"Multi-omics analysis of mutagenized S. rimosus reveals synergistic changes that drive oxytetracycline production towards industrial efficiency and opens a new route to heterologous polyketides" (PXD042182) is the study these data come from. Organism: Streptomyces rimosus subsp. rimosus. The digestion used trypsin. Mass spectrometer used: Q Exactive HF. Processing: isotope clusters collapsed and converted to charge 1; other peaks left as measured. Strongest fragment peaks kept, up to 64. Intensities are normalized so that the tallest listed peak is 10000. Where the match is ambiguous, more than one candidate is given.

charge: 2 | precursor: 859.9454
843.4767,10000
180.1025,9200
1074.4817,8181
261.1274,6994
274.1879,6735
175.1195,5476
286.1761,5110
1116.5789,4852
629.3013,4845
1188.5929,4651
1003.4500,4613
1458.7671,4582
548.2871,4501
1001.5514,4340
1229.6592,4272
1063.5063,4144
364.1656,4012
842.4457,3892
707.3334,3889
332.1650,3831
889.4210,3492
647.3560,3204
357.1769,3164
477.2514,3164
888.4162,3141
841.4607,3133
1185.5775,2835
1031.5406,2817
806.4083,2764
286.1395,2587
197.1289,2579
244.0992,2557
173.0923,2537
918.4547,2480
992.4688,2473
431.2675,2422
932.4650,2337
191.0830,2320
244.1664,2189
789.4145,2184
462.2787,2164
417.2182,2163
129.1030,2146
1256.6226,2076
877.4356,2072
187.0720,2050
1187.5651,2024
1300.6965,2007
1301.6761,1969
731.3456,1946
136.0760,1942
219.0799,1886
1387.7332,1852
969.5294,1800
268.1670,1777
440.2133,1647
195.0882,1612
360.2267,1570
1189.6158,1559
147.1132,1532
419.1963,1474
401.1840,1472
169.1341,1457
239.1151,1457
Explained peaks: 129.1030: y1-H2O | 147.1132: y1 | 197.1289: b2-CH4SO | 261.1274: b2 | 268.1670: b3-CH4SO | 286.1395: int(LDG) | 332.1650: b3 | 357.1769: int(ALDG) | 364.1656: y3 | 401.1840: b4-H2O | 419.1963: b4 | 477.2514: y4 | 548.2871: y5 | 647.3560: y6 | 843.4767: y8 | 1001.5514: y10 | 1116.5789: y11 | 1229.6592: y12 | 1300.6965: y13 | 1387.7332: y14 | 1458.7671: y15
Leading candidate: IM[Oxidation]ASALDGTPVVALC[Carbamidomethyl]GK [firm]
Modified residues: oxidation on M2 and carbamidomethylation on C15 | Calculated mass: 1717.8743 Da | Precursor error: +1.1 ppm | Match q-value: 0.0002